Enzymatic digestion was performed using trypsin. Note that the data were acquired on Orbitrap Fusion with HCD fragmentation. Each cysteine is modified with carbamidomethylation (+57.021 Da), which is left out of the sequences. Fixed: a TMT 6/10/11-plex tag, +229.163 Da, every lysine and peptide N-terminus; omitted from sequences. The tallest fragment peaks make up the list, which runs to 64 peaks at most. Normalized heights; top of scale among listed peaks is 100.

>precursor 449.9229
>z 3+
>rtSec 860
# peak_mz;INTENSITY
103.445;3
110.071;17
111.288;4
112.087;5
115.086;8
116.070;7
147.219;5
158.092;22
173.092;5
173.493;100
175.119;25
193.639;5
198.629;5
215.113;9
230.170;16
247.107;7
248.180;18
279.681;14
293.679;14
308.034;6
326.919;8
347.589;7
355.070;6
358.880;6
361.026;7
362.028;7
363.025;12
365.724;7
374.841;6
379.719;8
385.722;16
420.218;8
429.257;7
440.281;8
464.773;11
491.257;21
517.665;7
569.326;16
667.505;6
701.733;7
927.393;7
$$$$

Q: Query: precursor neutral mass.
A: The expression (m/z − 1.00728) × 3 evaluates to 1346.747 Da.

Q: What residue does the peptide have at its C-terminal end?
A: Arginine (R).

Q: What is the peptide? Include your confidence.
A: RAEATVASTGR
Conf.: secure
Runners-up: none

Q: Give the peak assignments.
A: 112.09 -> imm R-NH3 | 158.09 -> y1-NH3 | 175.12 -> y1 | 193.64 -> b1^2+ | 215.11 -> y2-NH3 | 230.17 -> cleaved tag | 293.68 -> b3^2+ | 379.72 -> b5^2+ | 420.22 -> y4 | 429.26 -> b6^2+ | 440.28 -> b2-NH3 | 464.77 -> b7^2+ | 491.26 -> y5 | 569.33 -> b3-NH3

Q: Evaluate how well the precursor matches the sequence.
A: Theory gives m/z 449.9229; the error is then 0.0 ppm.